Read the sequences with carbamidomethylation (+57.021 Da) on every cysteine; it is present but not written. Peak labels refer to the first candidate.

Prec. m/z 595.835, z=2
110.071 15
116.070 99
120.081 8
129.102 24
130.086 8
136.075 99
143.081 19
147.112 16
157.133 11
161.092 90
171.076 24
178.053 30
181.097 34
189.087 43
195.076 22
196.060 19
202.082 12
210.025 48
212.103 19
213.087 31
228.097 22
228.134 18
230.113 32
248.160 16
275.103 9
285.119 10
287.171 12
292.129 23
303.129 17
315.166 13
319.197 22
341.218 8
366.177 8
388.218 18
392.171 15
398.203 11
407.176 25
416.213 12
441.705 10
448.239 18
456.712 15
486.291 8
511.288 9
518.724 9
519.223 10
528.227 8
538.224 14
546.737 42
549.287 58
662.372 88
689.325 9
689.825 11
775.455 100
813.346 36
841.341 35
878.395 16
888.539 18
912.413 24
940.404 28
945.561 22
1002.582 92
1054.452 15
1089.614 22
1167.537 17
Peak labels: y1 +K = 147.112, y2 +T = 248.160, y3 +A = 319.197, y4 +E = 448.239, y5 +T = 549.287, y6 +L = 662.372, y7 +L = 775.455, y8 +L = 888.539, y9 +G = 945.561, y10 +G = 1002.582, y11 +S = 1089.614, b2 +TS = 189.087, b4 +GG = 303.129, b5 +L = 416.213, y1-H2O = 129.102, y1-NH3 = 130.086, b2-H2O = 171.076, b3-H2O = 228.097, b4-H2O = 285.119, b5-H2O = 398.203, b6-H2O = 511.288, a2 = 161.092, a5 = 388.218, int SGG = 202.082, int GGL = 228.134, int SGGL = 315.166, int GGLL = 341.218
Possible sequences:
1) TSGGLLLTEATK	0.99
Mods: none
Theoretical neutral mass: 1189.6554 Da
Share of listed intensity explained: 48%
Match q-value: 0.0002
Precursor neutral mass: 1189.655 Da

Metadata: The sample: organism: Glycine max; material: soybean protein isolate; extract: alkaline extraction, acid precipitation, soluble at pH 7.2, ultrafiltration 3 kDa. Digested with trypsin. These are HCD spectra acquired on Orbitrap Exploris 480.